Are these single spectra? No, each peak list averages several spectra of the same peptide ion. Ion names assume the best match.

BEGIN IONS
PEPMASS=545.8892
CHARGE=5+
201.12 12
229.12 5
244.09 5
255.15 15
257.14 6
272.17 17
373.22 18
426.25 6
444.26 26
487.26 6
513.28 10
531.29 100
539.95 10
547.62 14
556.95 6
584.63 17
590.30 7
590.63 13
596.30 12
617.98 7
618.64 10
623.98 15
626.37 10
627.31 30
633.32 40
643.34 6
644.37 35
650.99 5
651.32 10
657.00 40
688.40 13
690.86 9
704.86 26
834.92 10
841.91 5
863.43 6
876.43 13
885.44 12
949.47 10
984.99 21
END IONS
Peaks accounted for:
272.17 → y(2)+ +PR
373.22 → y(3)+ +T
444.26 → y(4)+ +A
531.29 → y(5)+ +S
644.37 → y(6)+ +L
643.34 → b(6)+
704.86 → b(12)++
834.92 → b(14)++ +PY
556.95 → b(14)+++
885.44 → b(15)++ +T
590.63 → b(15)+++
949.47 → b(16)++ +Q
633.32 → b(16)+++
984.99 → b(17)++ +A
657.00 → b(17)+++
255.15 → y(2)-NH3+
426.25 → y(4)-H2O+
513.28 → y(5)-H2O+
257.14 → y(5)-H2O++
626.37 → y(6)-H2O+
876.43 → b(15)-H2O++
201.12 → int(LS)
244.09 → int(DQ)
Call: GTKDQIFNNPRHPYTQALLSATPR, 90%
Molecular formula: C120H189N37O36
Share of listed intensity explained: 71%
From protein: Dipeptide transport ATP-binding protein DppF (dppF, P37313)
Location: 244-267
Organism: Escherichia coli
Order not fixed by the main ion series: G1-I6, F7-H12, P13-Y14, P23-R24

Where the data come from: The sample is from Escherichia coli. Fragmented by HCD.